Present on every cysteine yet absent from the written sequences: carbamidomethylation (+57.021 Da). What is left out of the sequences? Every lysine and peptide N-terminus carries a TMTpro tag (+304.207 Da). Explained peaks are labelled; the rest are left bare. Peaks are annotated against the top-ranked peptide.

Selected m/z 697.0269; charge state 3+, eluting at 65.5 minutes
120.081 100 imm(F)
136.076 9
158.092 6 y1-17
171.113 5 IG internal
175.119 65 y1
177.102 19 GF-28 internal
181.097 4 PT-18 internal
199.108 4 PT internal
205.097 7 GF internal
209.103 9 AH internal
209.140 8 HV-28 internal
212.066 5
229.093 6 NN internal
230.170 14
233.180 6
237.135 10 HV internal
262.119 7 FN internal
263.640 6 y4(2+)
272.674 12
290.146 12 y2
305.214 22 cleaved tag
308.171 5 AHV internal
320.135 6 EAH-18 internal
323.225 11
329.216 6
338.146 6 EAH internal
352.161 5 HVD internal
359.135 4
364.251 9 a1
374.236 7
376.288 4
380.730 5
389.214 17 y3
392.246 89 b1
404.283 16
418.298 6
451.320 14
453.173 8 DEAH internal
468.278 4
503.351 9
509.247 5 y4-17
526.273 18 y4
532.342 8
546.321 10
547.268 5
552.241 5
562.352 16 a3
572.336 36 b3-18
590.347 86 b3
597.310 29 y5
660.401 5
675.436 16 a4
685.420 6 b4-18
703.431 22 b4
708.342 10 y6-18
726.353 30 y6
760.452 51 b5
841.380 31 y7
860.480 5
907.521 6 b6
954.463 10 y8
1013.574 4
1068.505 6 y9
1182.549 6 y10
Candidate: SPTIGFNNLDEAHVDR (firm, 99%)
PTMs: only the fixed ones | Formula: C84[13C]7H142N24[15N]2O30 | Monoisotopic mass: 2088.0561 Da | Matched intensity: 82% | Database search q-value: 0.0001

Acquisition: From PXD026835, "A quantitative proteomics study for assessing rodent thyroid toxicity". Source organism: Rattus norvegicus. The protein sample was treated with trypsin for digestion. MS/MS on Q Exactive HF, fragmentation by HCD.